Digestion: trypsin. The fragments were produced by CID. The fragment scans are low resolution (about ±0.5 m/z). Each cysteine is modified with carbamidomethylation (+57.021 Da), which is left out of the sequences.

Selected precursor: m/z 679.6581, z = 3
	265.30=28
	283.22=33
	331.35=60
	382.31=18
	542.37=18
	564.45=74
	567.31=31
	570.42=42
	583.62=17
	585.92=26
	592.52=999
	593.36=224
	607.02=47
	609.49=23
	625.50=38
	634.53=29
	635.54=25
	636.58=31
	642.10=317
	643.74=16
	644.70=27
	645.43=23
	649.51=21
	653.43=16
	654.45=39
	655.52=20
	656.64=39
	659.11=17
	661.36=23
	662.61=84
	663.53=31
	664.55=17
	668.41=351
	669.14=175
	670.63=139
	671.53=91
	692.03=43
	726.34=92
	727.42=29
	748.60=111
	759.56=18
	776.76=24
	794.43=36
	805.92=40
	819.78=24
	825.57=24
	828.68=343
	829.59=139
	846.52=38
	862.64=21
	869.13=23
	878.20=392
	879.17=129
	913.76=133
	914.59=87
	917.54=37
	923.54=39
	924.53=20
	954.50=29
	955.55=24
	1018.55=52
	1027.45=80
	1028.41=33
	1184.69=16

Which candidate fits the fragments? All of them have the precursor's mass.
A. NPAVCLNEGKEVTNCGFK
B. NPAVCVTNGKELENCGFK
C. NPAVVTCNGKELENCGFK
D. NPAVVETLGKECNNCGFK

(A)
b and y ions matched: 18 for A, 10 for B, 8 for C and 10 for D.

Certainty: 99%
Peak labels: y6 at 726.34 | y7 at 825.57 | y8 at 954.50 | y10²⁺ at 570.42 | y12²⁺ at 692.03 | y13²⁺ at 748.60 | y14²⁺ at 828.68 | y15²⁺ at 878.20 | y16²⁺ at 913.76 | y17³⁺ at 642.10 | b3 at 283.22 | b4 at 382.31 | y6 13C at 727.42